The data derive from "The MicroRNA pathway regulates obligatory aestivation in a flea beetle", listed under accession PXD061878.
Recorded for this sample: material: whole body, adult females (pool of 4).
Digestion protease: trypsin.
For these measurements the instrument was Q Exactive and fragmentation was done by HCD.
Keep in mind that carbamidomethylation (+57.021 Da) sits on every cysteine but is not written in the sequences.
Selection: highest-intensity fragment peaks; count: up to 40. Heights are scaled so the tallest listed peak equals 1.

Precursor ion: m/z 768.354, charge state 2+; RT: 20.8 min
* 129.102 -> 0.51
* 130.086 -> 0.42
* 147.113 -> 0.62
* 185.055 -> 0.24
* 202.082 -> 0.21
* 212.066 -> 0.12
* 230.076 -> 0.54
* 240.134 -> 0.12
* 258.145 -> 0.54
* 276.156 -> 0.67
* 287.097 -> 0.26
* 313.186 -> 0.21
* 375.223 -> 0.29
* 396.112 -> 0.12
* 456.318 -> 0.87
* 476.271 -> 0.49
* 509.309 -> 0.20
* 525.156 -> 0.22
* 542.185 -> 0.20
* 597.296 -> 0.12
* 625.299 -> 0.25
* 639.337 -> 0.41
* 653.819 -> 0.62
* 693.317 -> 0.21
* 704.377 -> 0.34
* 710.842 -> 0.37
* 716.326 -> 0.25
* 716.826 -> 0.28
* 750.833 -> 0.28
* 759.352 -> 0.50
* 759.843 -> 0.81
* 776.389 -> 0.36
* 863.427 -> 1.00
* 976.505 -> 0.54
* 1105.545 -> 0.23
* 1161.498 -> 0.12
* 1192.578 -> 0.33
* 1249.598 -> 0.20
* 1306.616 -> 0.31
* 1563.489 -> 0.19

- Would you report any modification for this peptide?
  No modification to report.

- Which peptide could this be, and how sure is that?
  DNGGSEISHYTVEK
P(correct): 99%

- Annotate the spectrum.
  [(863.427, "y7+"), (759.843, "precursor-NH3++"), (276.156, "y2+"), (147.113, "y1+"), (653.819, "y12++"), (976.505, "y8+"), (230.076, "b2+"), (258.145, "y2-H2O+"), (129.102, "y1-H2O+"), (759.352, "precursor-H2O++"), (476.271, "y4+"), (130.086, "y1-NH3+"), (639.337, "y5+"), (710.842, "y13++"), (776.389, "y6+"), (1192.578, "y10+"), (1306.616, "y12+"), (375.223, "y3+"), (287.097, "b3+"), (625.299, "y11++"), (1105.545, "y9+"), (202.082, "a2+"), (542.185, "b6-H2O+"), (1249.598, "y11+"), (1161.498, "b11+"), (212.066, "b2-H2O+")]

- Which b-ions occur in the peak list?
  b2, b3 and b11.

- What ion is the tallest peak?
  Assignment for m/z 863.427: y7+, i.e. the last 7 residues (SHYTVEK), charge 1+.